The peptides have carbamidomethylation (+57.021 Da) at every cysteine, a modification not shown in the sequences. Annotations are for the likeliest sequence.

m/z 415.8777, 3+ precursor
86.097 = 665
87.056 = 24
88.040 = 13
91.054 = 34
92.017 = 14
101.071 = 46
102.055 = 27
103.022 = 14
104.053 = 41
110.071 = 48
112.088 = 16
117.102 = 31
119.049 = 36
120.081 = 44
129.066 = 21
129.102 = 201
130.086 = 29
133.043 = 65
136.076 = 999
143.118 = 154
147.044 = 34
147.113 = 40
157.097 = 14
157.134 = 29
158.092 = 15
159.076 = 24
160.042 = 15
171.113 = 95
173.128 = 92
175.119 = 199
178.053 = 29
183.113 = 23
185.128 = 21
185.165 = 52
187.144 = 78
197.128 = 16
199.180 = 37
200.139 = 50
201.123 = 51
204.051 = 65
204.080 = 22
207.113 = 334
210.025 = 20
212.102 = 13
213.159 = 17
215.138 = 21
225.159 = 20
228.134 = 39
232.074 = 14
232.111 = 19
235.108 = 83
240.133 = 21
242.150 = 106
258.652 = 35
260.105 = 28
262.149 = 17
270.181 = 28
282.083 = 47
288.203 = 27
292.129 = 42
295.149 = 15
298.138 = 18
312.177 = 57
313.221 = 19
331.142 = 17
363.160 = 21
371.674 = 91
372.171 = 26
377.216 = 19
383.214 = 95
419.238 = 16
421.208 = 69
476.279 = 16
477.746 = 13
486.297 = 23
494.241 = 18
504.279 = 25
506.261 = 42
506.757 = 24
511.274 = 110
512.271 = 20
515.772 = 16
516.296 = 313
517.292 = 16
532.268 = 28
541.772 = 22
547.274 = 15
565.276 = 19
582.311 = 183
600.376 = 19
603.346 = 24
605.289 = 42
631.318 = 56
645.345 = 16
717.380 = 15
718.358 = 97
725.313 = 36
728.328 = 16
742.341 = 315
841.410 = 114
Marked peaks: 86.10 imm. L/I | 101.07 imm. Q | 110.07 imm. H | 112.09 imm. R-NH3 | 129.07 internal AG | 133.04 imm. C(cam) | 136.08 imm. Y | 143.12 internal GL-CO | 158.09 y_1-NH3 | 171.11 internal GL | 175.12 y_1 | 185.17 internal LV-CO | 204.08 internal CA-CO | 207.11 a_2 | 213.16 internal LV | 232.07 internal CA | 232.11 internal VC-CO | 235.11 b_2 | 242.15 internal AGL | 260.11 internal VC | 270.18 internal GLV | 292.13 b_3 | 295.15 y_2-NH3 | 312.18 y_2 | 331.14 internal VCA | 363.16 y_6-NH3 2+ | 371.67 y_6 2+ | 383.21 y_3 | 421.21 y_7 2+ | 477.75 y_8 2+ | 494.24 y_4-NH3 | 504.28 b_5 | 506.26 y_9 2+ | 511.27 y_4 | 582.31 y_5 | 725.31 y_6-NH3 | 742.34 y_6 | 841.41 y_7
Candidate: YAGLVCAQAHR (0.99)
Mass error: +2.3 ppm
Explained intensity: 65%

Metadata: This sample is of Arabidopsis thaliana origin. Sample conditions: material: seedlings, GFP immunoprecipitate. The peptides come from proteins digested with trypsin. Tandem mass spectra were obtained on Q Exactive Plus.